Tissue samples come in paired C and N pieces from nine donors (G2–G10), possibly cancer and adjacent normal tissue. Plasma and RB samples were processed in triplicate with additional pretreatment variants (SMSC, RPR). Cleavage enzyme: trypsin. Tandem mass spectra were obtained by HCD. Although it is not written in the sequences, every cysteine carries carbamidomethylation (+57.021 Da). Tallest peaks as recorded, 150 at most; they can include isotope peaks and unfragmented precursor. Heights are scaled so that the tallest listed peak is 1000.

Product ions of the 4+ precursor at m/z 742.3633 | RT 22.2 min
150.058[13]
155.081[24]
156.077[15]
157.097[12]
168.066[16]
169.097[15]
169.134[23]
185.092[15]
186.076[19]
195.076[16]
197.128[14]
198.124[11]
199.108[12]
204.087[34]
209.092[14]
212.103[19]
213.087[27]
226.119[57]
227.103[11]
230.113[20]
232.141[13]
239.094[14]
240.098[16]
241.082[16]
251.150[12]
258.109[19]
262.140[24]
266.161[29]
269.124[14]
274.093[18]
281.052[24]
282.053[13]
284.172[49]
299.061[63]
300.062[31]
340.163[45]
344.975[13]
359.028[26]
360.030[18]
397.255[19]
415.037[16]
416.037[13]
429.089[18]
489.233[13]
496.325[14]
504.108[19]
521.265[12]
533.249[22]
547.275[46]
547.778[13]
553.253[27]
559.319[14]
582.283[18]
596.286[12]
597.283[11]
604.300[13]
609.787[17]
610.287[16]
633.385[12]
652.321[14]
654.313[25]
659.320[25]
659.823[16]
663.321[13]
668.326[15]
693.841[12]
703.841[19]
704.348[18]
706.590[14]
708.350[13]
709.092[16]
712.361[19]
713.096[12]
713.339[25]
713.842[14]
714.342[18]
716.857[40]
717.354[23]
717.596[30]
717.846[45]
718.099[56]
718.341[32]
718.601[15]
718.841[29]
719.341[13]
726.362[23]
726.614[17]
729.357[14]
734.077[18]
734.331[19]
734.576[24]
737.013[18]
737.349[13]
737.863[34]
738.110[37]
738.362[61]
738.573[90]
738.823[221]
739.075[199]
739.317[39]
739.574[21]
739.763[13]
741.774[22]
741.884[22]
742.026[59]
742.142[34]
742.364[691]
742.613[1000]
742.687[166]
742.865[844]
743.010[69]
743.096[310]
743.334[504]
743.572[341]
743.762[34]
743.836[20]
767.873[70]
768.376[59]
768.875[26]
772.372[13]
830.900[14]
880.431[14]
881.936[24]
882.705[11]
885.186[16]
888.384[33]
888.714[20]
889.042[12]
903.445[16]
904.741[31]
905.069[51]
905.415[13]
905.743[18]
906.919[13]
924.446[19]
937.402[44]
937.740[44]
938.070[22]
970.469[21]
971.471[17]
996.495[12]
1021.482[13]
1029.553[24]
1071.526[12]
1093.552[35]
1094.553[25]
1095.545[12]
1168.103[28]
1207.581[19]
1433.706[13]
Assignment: VPGNFHVSTHSATAQPQNPDM[Oxidation]THVIHK, high, 90%
Bonds covered: 14 of 26 | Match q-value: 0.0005 | Observed mass: 2965.424 Da | Order taken from the database: G3-H6, V7-S11, A12-T13, P16-Q17, D20-T22, H26-K27
Fragment annotation:
a2 169.134
b2 197.128
y2-H2O 266.161
int. PGN 269.124
y2 284.172
int. PQN 340.163
y3 397.255
y4 496.325
y9(2+) 547.275
y9(2+) iso1 547.778
int. PGNFH 553.253
b11(2+) 582.283
y10(2+) 604.300
y5 633.385
b6 652.321
b13-H2O(2+) 659.320
b13-H2O(2+) iso1 659.823
b13(2+) 668.326
b14(2+) 703.841
b14(2+) iso1 704.348
y12(2+) 716.857
y12(2+) iso1 717.354
y26(4+) 717.596
y26(4+) iso1 717.846
y26(4+) iso2 718.099
parent-CH4SO(4+) 726.362
parent-CH4SO(4+) iso1 726.614
parent-H2O(4+) 737.863
parent-NH3(4+) 738.110
parent-NH3(4+) iso1 738.362
parent(4+) 742.364
parent(4+) iso1 742.613
parent(4+) iso2 742.865
b15(2+) 767.873
b15(2+) iso1 768.376
b15(2+) iso2 768.875
y21(3+) 772.372
b17(2+) 880.431
y8 996.495
y9-CH4SO 1029.553
y9 1093.552
y9 iso1 1094.553
y10 1207.581